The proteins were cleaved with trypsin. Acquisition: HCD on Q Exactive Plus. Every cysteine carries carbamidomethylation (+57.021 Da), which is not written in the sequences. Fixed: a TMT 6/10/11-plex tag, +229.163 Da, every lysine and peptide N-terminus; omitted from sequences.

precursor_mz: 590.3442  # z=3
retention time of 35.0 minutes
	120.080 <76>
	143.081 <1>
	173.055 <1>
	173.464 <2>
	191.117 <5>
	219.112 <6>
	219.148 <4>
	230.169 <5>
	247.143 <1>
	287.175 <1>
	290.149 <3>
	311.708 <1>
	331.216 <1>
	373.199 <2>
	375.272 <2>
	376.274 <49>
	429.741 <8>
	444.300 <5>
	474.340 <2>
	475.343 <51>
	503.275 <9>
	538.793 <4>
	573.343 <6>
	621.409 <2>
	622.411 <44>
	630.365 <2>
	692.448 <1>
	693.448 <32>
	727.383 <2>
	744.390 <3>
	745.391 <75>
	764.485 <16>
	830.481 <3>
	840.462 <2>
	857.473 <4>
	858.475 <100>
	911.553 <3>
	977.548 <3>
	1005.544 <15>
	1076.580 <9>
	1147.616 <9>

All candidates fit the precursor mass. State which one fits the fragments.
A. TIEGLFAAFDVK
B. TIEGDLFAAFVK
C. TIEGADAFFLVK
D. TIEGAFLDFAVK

B

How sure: 0.99
Labelled peaks: imm(F) 120.080 | int(AA) 143.081 | int(GD) 173.055 | int(FA-CO) 191.117 | int(FA) 219.112 | int(FV-CO) 219.148 | whole tag 230.169 | int(FV) 247.143 | int(FAA) 290.149 | y3^2+ 311.708 | b1 331.216 | y1 376.274 | b2 444.300 | y2 475.343 | b3 573.343 | y3 622.411 | b4 630.365 | y4 693.448 | b5-H2O 727.383 | b5 745.391 | y5 764.485 | a6 830.481 | b6-H2O 840.462 | b6 858.475 | y6 911.553 | a7 977.548 | b7 1005.544 | b8 1076.580 | b9 1147.616